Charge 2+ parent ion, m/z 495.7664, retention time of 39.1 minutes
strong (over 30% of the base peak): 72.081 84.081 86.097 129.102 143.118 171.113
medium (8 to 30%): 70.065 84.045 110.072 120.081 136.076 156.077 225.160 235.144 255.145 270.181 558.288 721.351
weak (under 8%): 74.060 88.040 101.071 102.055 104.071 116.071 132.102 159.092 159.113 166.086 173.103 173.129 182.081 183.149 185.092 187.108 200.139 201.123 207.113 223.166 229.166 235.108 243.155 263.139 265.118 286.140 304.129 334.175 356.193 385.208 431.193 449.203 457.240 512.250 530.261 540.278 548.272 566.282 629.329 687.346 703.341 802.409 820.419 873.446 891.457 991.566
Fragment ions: 156.077 is y1, 255.145 is y2, 356.193 is y3, 457.240 is y4, 558.288 is y5, 721.351 is y6, 820.419 is y7, 891.457 is y8, 171.113 is b2, 270.181 is b3, 540.278 is y5-H2O, 703.341 is y6-H2O, 802.409 is y7-H2O, 873.446 is y8-H2O, 143.118 is a2, 173.129 is int TV-CO, 201.123 is int TV, 235.144 is int VY-CO, 263.139 is int VY, 265.118 is int YT, 334.175 is int AVY, 72.081 is immonium V, 74.060 is immonium T, 110.072 is immonium H, 136.076 is immonium Y
Peptide: VAVYTTTVH
Conf.: firm
Could also be: none in contention
Mods: none
Precursor mass error: +0.1 ppm
Intensity explained: 62%
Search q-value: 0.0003
Neutral mass: 989.518 Da
Residues the ladder does not order: none

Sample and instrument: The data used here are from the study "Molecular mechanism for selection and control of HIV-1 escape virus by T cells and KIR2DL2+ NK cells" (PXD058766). Species listed for the study: Homo sapiens and Human immunodeficiency virus 1. Conditions of this sample: strain: CD4.221-C*12:02; material: B lymphoblastoid cells; treatment: HIV-1 NL4-3 PolV472A infection; genotype: virus Pol V472A mutant; time: 3 days post infection; extract: HLA class I peptides (W6/32 immunoprecipitation); fraction: even fraction pool. No enzymatic digestion preceded the measurement of these peptides. The instrument used was Q Exactive HF.